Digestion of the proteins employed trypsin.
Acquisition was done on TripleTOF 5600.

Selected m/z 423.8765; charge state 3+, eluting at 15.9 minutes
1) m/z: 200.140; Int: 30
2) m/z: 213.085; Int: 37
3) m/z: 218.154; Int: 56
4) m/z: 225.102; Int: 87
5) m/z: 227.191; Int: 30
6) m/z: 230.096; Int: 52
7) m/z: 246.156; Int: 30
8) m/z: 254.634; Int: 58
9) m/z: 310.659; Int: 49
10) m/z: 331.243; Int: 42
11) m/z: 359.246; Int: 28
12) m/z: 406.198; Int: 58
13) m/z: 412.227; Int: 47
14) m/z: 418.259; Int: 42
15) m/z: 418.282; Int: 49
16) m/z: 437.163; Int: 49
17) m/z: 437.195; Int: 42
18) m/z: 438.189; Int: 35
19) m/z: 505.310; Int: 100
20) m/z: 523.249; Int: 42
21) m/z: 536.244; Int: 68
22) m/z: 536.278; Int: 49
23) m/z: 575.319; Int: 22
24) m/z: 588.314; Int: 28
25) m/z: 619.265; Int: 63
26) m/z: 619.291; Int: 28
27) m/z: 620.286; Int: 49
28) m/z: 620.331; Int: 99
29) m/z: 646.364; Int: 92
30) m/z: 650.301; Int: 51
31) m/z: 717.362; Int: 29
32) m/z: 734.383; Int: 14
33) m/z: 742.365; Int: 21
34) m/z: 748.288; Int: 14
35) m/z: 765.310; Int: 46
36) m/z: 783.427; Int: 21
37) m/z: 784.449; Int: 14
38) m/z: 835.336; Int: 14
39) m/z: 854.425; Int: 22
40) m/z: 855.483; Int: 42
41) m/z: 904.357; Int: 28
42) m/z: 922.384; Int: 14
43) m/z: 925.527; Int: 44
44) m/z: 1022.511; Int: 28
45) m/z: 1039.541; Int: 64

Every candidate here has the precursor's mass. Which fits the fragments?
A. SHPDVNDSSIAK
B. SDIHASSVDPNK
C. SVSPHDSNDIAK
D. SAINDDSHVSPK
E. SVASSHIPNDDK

A = SHPDVNDSSIAK. Number of matched b and y ions: 13 for A, 0 for B, 3 for C, 0 for D and 0 for E.

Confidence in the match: near certain
Marked peaks: 200.140 = y2-H2O; 213.085 = internal PD; 218.154 = y2; 225.102 = b2; 310.659 = y6++; 331.243 = y3; 418.259 = y4; 437.163 = b4; 505.310 = y5; 523.249 = y10++; 536.244 = b5; 620.331 = y6; 650.301 = b6; 717.362 = y7-NH3; 734.383 = y7; 748.288 = b7-NH3; 765.310 = b7; 835.336 = b8-NH3; 922.384 = b9-NH3